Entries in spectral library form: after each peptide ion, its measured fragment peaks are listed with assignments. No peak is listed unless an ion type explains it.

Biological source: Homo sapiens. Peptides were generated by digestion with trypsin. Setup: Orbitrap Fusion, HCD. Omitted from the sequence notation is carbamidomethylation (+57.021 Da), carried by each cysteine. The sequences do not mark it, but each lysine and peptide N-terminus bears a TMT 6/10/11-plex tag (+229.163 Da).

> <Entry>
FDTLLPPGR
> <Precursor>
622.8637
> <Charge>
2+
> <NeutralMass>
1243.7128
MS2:
[819.480,33] b5
[753.458,33] y7
[706.398,49] b4
[678.397,17] a4
[652.413,5] y6
[593.312,28] b3
[539.328,8] y5
[492.265,27] b2
[426.245,41] y4
[409.219,40] y4-NH3
[349.242,9] a1
[329.193,6] y3
[312.166,17] y3-NH3
[230.170,100] intact tag
[175.118,36] y1
[120.081,21] imm F
END
Probability correct: 99%

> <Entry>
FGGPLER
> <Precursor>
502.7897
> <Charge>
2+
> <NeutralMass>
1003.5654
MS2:
[830.445,13] b6
[802.459,10] a6
[701.419,21] b5
[673.420,26] a5
[628.335,21] y6
[588.330,8] b4
[491.280,61] b3
[434.259,10] b2
[377.234,6] b1
[349.244,9] a1
[325.186,5] GGPL internal
[304.164,5] y2
[287.133,6] y2-NH3
[230.170,100] intact tag
[212.102,7] GGP internal
[175.118,94] y1
[158.092,14] y1-NH3
[120.080,20] imm F
END
Probability correct: 98%

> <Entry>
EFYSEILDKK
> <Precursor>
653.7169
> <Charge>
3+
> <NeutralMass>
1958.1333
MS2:
[1226.611,17] b8
[998.508,9] b6
[961.649,9] y4
[885.417,19] b5
[800.967,10] y9++
[756.383,11] b4
[733.534,9] y2
[669.336,8] b3
[506.281,13] b2
[376.274,86] y1
[367.269,32] y2++
[359.211,25] b1
[331.215,12] a1
[230.169,100] intact tag
[136.075,12] imm Y
[120.080,82] imm F
END
Probability correct: 99%